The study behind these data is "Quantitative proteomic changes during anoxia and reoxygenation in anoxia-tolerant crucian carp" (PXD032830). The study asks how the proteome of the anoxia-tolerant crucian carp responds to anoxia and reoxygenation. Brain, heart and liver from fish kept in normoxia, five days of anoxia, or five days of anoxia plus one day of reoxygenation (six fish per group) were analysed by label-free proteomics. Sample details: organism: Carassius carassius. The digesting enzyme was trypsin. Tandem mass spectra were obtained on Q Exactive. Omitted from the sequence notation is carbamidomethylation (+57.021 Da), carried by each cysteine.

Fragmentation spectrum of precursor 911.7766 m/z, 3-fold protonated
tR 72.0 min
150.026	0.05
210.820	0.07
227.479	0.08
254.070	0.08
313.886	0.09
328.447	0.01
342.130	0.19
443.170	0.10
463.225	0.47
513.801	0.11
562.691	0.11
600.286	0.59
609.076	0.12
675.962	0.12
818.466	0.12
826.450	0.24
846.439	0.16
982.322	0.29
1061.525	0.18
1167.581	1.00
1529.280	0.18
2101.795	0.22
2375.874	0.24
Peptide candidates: {"KQTVQMESQIYETPEDIIHGSGSR": "60%"}
Precursor neutral mass: 2732.308 Da
Matched peaks: internal PED 342.13 | y5 463.23 | y6 600.29 | y8 826.45 | y11 1167.58